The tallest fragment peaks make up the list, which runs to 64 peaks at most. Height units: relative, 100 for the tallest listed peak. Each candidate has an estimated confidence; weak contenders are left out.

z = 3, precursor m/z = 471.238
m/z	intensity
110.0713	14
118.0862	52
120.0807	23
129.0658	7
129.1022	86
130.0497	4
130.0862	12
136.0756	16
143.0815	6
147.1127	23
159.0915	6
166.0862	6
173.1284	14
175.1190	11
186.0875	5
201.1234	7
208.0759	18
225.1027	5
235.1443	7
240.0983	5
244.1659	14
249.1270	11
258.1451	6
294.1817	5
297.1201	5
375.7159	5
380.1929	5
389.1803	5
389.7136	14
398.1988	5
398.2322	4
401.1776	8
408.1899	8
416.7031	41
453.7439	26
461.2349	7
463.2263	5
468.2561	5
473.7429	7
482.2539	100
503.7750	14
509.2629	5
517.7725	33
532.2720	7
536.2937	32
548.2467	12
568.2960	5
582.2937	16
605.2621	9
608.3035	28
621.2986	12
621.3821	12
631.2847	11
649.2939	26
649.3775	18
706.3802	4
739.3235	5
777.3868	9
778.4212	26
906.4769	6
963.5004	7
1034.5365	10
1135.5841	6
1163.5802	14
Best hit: IREHIEQGAEMV
Estimated confidence: 0.99
Modifications: none; Chemical formula: C59H98N18O20S; Calculated mass: 1410.6925 Da; Intensity explained: 45%; Bonds covered: 8 of 11; Neutral mass: 1410.692 Da; Termini: one end was not made by the enzyme
Assigned peaks: Imm-H 110.0713 | y1 118.0862 | internal GA 129.0658 | internal QG 186.0875 | y2 249.1270 | internal EHI 380.1929 | b6(2+) 389.7136 | b7(2+) 453.7439 | b8-NH3(2+) 473.7429 | b8(2+) 482.2539 | b9-NH3(2+) 509.2629 | b9(2+) 517.7725 | b4 536.2937 | b10(2+) 582.2937 | a5 621.3821 | b5 649.3775 | b6 778.4212 | b7 906.4769 | b8 963.5004 | b9 1034.5365 | a10 1135.5841 | b10 1163.5802

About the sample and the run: Enzyme: trypsin. Data were collected with HCD fragmentation on Orbitrap Exploris 480.